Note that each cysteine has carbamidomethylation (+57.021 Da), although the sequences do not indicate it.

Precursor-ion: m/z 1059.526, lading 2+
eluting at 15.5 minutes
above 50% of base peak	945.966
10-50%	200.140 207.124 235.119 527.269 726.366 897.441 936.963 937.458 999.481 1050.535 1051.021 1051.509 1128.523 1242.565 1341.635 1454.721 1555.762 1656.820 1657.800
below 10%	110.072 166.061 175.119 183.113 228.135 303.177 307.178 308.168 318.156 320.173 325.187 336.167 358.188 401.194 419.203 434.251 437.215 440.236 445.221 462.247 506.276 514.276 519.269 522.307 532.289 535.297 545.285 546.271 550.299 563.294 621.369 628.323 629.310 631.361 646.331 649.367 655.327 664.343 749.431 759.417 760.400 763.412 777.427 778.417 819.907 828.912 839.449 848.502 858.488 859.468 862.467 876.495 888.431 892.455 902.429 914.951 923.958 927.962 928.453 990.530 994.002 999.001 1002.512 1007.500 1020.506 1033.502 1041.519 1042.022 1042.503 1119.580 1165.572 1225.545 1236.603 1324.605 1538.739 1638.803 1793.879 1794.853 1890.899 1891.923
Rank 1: NLPHTTLVNECIAQSHQR
How sure: 99%
Modifications: only the fixed ones | Molecular formula: C88H144N30O29S | Explained intensity: 83% | Bond coverage: 17 of 17 | Source protein: Cell division control protein 53 (CDC53, Q12018) | Protein's organism: Saccharomyces cerevisiae
Fragment assignments:
175.119 y1
303.177 y2
440.236 y3
527.269 y4
655.327 y5
726.366 y6
839.449 y7
999.481 y8
1128.523 y9
1242.565 y10
1341.635 y11
1454.721 y12
1555.762 y13
1656.820 y14
828.912 y14++
1793.879 y15
897.441 y15++
945.966 y16++
1002.512 y17++
228.135 b2
325.187 b3
462.247 b4
563.294 b5
664.343 b6
777.427 b7
876.495 b8
990.530 b9
1119.580 b10
1225.545 y10-NH3
1324.605 y11-NH3
1538.739 y13-NH3
1638.803 y14-H2O
819.907 y14-H2O++
888.431 y15-H2O++
936.963 y16-H2O++
937.458 y16-NH3++
994.002 y17-NH3++
307.178 b3-H2O
445.221 b4-NH3
545.285 b5-H2O
546.271 b5-NH3
646.331 b6-H2O
759.417 b7-H2O
760.400 b7-NH3
858.488 b8-H2O
859.468 b8-NH3
200.140 a2
434.251 a4
535.297 a5
749.431 a7
848.502 a8
1050.535 precursor-H2O++
1051.021 precursor-NH3++
207.124 internal PH-CO
235.119 internal PH
318.156 internal PHT-H2O
336.167 internal PHT
437.215 internal PHTT
550.299 internal PHTTL
649.367 internal PHTTLV
110.072 H immonium

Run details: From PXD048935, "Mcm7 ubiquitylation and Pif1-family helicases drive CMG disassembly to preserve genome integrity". Source species: Saccharomyces cerevisiae. Digestion protease: trypsin. The instrument used was Orbitrap Exploris 480.